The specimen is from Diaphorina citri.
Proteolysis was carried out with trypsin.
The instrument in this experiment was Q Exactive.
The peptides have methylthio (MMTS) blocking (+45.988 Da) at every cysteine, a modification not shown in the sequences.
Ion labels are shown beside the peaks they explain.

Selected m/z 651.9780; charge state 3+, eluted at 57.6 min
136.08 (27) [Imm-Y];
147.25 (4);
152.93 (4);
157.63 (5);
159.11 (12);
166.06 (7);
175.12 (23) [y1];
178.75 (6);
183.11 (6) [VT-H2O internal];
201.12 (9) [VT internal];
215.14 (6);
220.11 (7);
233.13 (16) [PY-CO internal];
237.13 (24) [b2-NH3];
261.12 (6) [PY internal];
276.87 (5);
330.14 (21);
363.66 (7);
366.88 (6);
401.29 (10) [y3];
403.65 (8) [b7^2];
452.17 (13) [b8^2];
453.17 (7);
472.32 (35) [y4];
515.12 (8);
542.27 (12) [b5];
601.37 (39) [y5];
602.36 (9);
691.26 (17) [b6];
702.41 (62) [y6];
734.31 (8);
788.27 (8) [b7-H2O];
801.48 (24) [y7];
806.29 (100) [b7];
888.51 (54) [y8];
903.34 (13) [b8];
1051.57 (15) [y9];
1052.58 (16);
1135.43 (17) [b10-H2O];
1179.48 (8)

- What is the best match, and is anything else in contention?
  - RPSSNCDPYSVTEALIR (99%)

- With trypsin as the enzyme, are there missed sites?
  No missed sites.

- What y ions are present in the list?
  y1, y3, y4, y5, y6, y7, y8 and y9.